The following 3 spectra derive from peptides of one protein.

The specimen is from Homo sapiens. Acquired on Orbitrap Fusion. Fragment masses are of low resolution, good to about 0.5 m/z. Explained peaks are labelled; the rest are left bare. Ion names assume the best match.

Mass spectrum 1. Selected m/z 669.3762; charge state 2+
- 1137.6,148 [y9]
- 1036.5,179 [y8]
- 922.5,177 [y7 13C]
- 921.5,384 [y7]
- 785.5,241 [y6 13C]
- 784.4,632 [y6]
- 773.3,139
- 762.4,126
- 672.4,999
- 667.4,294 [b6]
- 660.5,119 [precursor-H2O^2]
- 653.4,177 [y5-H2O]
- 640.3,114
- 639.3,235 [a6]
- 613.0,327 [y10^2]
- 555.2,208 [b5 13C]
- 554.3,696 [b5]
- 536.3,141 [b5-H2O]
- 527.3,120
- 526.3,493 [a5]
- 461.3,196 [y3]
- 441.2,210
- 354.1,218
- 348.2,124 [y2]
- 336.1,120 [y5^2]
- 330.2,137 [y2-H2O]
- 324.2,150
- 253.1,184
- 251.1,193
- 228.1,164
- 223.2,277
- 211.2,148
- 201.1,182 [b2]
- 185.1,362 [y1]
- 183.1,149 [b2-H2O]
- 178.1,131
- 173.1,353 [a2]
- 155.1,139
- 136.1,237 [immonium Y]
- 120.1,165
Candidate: LSTDHIPILYR(+10)
Match confidence: firm, 99%

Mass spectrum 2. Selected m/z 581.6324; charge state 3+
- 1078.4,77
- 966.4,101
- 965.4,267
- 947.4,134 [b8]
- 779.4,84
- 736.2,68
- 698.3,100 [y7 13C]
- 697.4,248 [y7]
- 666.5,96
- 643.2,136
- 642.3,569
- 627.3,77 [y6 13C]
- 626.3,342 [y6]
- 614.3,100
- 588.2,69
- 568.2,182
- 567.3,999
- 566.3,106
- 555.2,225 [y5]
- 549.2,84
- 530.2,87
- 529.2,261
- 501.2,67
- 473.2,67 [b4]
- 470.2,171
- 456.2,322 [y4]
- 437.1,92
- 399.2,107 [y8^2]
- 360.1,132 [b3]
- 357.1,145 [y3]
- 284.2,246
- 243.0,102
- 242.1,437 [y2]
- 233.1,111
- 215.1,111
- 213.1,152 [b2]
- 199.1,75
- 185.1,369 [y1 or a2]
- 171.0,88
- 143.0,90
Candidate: VIFLEDDDVAAVVDGR(+10)
Match confidence: firm, 99%

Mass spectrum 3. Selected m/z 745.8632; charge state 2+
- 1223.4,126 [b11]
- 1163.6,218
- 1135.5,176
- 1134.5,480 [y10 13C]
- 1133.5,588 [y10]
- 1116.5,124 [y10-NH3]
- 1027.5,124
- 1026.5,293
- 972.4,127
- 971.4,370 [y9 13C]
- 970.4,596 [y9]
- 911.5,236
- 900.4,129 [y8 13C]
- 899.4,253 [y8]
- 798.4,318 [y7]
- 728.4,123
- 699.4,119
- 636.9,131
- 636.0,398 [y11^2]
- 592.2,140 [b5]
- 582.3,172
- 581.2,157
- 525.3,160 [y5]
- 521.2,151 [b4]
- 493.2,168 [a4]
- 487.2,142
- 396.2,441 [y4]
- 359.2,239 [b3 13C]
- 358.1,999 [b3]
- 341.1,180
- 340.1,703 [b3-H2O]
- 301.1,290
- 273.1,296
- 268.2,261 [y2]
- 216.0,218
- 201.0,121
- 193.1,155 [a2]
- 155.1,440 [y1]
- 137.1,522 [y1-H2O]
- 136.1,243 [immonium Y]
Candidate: GYHYATC(cam)LEGALK(+8)
Match confidence: firm, 99%

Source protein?
Glutamine--fructose-6-phosphate aminotransferase [isomerizing] 1 (GFPT1, Q06210).

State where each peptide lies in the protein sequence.
LSTDHIPILYR (217-227), VIFLEDDDVAAVVDGR (291-306), GYHYATCLEGALK (564-576).

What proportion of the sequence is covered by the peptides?
The covered part amounts to 40 of 699 residues (6%).